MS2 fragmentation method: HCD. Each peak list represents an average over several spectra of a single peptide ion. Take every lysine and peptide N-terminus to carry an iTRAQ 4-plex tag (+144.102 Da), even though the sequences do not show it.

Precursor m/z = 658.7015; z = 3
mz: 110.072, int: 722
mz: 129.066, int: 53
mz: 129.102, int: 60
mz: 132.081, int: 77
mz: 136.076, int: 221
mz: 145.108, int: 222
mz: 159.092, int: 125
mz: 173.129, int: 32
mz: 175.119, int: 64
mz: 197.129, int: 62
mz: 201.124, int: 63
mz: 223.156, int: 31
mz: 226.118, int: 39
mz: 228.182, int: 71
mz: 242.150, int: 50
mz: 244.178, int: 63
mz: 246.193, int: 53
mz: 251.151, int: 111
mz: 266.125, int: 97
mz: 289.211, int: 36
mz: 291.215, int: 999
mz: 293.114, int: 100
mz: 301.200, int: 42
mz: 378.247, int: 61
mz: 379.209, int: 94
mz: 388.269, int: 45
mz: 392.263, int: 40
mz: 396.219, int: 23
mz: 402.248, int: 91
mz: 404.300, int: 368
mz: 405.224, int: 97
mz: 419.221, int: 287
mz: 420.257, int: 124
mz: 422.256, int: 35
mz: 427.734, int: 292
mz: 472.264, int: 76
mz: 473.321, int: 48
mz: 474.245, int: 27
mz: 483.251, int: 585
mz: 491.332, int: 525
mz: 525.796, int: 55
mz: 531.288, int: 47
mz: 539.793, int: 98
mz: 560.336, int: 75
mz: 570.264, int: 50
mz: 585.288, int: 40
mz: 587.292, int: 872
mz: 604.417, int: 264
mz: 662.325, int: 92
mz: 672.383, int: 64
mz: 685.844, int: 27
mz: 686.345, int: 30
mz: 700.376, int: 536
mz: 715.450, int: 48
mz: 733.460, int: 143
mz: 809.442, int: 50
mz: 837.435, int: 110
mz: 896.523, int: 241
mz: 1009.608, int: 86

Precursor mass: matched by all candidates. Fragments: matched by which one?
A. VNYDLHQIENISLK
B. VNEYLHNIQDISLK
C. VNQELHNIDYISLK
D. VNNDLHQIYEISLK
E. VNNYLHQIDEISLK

The answer is D, VNNDLHQIYEISLK. Matching b and y ions: 6 for A, 6 for B, 6 for C, 16 for D and 8 for E.

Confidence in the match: secure, 99%
Annotation: 110.072 -> immonium H, 136.076 -> immonium Y, 145.108 -> cleaved tag, 173.129 -> int IS-CO, 201.124 -> int IS, 223.156 -> int LH-CO, 242.150 -> int QI, 244.178 -> b1+, 251.151 -> int LH, 266.125 -> int HQ, 291.215 -> y1+, 293.114 -> int YE, 379.209 -> int LHQ, 404.300 -> y2+, 419.221 -> b6++, 472.264 -> b3+, 473.321 -> y3-H2O+, 474.245 -> b7-H2O++, 483.251 -> b7++, 491.332 -> y3+, 539.793 -> b8++, 560.336 -> y8-H2O++, 570.264 -> b4-NH3+, 587.292 -> b4+, 604.417 -> y4+, 672.383 -> a5+, 685.844 -> b10++, 686.345 -> b10++ isotope, 700.376 -> b5+, 715.450 -> y5-H2O+, 733.460 -> y5+, 809.442 -> a6+, 837.435 -> b6+, 896.523 -> y6+, 1009.608 -> y7+